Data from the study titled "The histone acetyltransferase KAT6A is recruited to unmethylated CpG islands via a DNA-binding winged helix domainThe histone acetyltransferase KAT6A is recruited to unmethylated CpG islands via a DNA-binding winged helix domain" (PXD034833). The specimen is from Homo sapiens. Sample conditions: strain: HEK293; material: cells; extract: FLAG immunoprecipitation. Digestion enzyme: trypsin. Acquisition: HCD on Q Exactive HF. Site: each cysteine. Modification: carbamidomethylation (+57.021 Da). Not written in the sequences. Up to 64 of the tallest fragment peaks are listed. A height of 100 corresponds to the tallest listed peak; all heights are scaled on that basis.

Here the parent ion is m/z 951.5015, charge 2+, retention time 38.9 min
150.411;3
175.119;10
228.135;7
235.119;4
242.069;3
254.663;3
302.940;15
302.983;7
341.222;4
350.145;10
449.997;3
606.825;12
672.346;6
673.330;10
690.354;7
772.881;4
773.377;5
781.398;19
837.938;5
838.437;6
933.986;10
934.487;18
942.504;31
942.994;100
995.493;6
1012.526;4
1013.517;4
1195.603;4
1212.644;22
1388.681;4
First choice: QVLPHDSLPANSQPSRR - highly likely
Modifications: none
Calculated mass: 1900.9868 Da
Matched intensity: 80%
Bond coverage: 5 of 16
Protein's organism: Homo sapiens
Explained peaks:
175.119	y1
228.135	b2
235.119	int PH
341.222	b3
350.145	int PHD
606.825	y11²⁺
672.346	b6-H2O
673.330	b6-NH3
690.354	b6
772.881	y14-NH3²⁺
773.377	y14-NH3²⁺ isotope
781.398	y14²⁺
837.938	y15²⁺
838.437	y15²⁺ isotope
942.504	parent-H2O²⁺
942.994	parent-NH3²⁺
995.493	y9-NH3
1012.526	y9
1195.603	y11-NH3
1212.644	y11